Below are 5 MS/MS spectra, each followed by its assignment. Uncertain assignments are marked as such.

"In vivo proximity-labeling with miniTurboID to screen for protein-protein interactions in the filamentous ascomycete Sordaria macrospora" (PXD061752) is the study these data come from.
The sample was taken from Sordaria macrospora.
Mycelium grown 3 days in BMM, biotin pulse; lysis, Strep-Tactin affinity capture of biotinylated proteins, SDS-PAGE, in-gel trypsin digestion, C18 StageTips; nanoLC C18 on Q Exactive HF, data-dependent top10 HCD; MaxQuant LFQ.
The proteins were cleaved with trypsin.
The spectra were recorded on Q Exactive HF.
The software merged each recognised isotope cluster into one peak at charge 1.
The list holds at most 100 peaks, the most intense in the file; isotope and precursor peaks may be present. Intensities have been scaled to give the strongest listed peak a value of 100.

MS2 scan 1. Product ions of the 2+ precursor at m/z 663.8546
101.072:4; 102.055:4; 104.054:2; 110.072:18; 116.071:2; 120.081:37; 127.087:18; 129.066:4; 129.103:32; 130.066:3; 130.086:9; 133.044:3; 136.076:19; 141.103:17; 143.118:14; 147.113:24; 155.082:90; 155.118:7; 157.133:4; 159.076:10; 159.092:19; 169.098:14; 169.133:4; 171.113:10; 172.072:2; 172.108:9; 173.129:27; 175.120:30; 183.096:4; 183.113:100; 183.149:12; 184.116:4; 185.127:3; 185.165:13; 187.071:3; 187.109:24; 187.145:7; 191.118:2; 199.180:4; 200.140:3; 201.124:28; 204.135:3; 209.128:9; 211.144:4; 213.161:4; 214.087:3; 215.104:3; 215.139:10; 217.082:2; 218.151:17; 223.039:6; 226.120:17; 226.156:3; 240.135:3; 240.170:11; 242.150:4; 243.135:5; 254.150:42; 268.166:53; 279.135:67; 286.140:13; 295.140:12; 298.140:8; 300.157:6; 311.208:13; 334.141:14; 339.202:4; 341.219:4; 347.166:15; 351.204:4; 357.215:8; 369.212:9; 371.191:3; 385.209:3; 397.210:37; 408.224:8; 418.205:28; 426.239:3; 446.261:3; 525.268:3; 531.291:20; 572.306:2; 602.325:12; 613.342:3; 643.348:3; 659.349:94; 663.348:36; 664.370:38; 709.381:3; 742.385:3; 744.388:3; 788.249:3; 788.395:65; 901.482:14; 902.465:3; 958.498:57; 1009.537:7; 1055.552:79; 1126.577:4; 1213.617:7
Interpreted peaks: y1 at 175.120, y3 at 347.166, y4 at 418.205, y5 at 531.291, y6 at 602.325, y7 at 659.349, y8 at 788.395, y9 at 901.482, y10 at 958.498, y11 at 1055.552, y12 at 1126.577, y13 at 1213.617, b2 at 201.124, b4 at 369.212, b5 at 426.239, b2-H2O at 183.113, b3-H2O at 254.150, b4-H2O at 351.204, b5-H2O at 408.224, a2 at 173.129, a4 at 341.219, internal GA-CO at 101.072, internal PG-CO at 127.087, internal GA at 129.066, internal AP-CO at 141.103, internal GL-CO at 143.118, internal PG at 155.082, internal AI-CO at 157.133, internal SA at 159.076, internal AP at 169.098, internal GL at 171.113, internal AI at 185.127, internal EG at 187.071, internal LE-CO at 215.139, internal APG at 226.120, internal GAI at 242.150, internal LE at 243.135, internal PGL at 268.166, internal GLE at 300.157, internal APGL at 339.202, internal LEGA at 371.191, internal PGLE at 397.210, internal PGLEGA at 525.268, imm E at 102.055, b2-H2O 13C at 184.116
Possible peptides:
#1 ISAPGLEGAIAGS(fo)R	90%
Neutral mass: 1325.695 Da
Residues the ladder does not order: G12-S13

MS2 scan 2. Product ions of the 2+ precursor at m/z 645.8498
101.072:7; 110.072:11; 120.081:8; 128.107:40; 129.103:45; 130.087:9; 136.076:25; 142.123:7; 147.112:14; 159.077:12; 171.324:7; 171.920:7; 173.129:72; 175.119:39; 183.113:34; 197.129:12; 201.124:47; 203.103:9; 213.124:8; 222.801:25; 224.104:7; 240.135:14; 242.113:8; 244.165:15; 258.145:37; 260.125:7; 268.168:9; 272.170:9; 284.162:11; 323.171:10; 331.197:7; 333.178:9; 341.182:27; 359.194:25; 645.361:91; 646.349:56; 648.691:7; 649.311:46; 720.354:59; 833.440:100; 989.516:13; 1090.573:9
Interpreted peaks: y1 at 147.112, y3 at 333.178, y6 at 649.311, y7 at 720.354, y8 at 833.440, y10 at 989.516, y11 at 1090.573, b2 at 201.124, b4 at 359.194, y1-H2O at 129.103, y1-NH3 at 130.087, b2-H2O at 183.113, b3-H2O at 284.162, b4-H2O at 341.182, a2 at 173.129, a4 at 331.197, internal TG at 159.077, internal TT at 203.103, internal TGV-H2O at 240.135, internal TTG-H2O at 242.113, internal TGV at 258.145, internal TTG at 260.125, imm Q at 101.072
Possible peptides:
#1 VTTGVLASTQAS(fo)K	80%
#2 VTTGVLAS(fo)TQASK	5%
Same sequence; the site is what is uncertain.
Neutral mass: 1289.685 Da

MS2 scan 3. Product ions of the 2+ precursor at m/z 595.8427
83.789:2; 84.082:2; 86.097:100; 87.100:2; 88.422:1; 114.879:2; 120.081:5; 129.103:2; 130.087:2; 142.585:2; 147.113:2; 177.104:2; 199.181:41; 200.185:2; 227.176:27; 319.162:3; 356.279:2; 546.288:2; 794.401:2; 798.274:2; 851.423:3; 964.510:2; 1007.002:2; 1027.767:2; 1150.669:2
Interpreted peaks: y1 at 147.113, y3 at 319.162, y5 at 546.288, y7 at 794.401, y8 at 851.423, y9 at 964.510, b2 at 227.176, y1-H2O at 129.103, y1-NH3 at 130.087, a2 at 199.181, imm K-NH3 at 84.082, imm L/I at 86.097, imm F at 120.081, imm L/I 13C at 87.100, a2 13C at 200.185
Possible peptides:
#1 ILIGTFNLN(deam)GK	95%
Neutral mass: 1189.671 Da
Residues the ladder does not order: T5-F6, N7-L8, N9-G10

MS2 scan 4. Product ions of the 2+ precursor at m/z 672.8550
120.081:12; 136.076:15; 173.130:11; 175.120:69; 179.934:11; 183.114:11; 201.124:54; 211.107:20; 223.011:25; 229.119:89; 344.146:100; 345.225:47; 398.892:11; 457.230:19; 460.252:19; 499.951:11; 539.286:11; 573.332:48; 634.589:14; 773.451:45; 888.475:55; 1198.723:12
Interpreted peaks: y1 at 175.120, y3 at 345.225, y4 at 460.252, y5 at 573.332, y7 at 773.451, y8 at 888.475, b2 at 229.119, b3 at 344.146, b4 at 457.230, b2-H2O at 211.107, a2 at 201.124
Possible peptides:
#1 (fo)-SLDLDSIIDAVR	85%
Neutral mass: 1343.695 Da
Residues the ladder does not order: S1-L2, S6-I7, A10-V11

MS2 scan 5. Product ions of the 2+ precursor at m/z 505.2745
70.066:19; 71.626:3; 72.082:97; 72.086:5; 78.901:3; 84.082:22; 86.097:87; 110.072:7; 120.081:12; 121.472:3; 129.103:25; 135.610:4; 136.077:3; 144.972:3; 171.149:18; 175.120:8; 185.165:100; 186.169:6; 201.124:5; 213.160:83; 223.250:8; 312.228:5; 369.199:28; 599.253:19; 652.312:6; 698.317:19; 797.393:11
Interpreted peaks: y1 at 175.120, y3 at 369.199, y5 at 599.253, y6 at 698.317, y7 at 797.393, b2 at 213.160, b3 at 312.228, a2 at 185.165, imm V at 72.082, imm L/I at 86.097, imm H at 110.072, a2 13C at 186.169
Possible peptides:
#1 VLVVS(fo)DHGR	90%
Neutral mass: 1008.534 Da
Residues the ladder does not order: V1-L2, S5-D6, H7-G8